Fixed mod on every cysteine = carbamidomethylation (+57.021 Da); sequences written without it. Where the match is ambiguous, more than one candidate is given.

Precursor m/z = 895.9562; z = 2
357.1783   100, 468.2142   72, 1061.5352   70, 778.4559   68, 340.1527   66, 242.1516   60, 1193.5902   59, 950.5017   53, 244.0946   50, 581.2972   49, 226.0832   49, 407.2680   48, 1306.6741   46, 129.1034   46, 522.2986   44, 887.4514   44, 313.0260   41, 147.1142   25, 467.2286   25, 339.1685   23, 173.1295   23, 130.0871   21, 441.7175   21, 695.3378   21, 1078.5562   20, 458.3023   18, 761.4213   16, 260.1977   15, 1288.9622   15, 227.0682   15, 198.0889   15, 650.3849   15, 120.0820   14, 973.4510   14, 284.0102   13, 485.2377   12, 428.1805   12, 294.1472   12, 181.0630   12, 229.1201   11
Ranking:
1) QDLQLDQGN(deam)QKDFIK, confident
Elemental formula: C77H123N21O28
Calculated mass: 1789.8846 Da
Share of listed intensity explained: 86%
Cleavages seen: 12 of 14
Organism: Homo sapiens
Fragment matches:
ion	m/z
immonium F	120.08
y1-H2O	129.10
y1-NH3	130.09
y1	147.11
b2-H2O	226.08
b2-NH3	227.07
int DL	229.12
int LQ	242.15
b2	244.09
y2	260.20
b3-H2O	339.17
b3-NH3	340.15
b3	357.18
y3	407.27
b4-H2O	467.23
b4-NH3	468.21
b4	485.24
y4	522.30
b5-NH3	581.30
y5	650.38
b6-H2O	695.34
y6-NH3	761.42
y6	778.46
precursor-NH3^2	887.45
y8	950.50
y9-NH3	1061.54
y9	1078.56
y10	1193.59
y11	1306.67

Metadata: The biological material was derived from Homo sapiens. Fragmentation was done with HCD.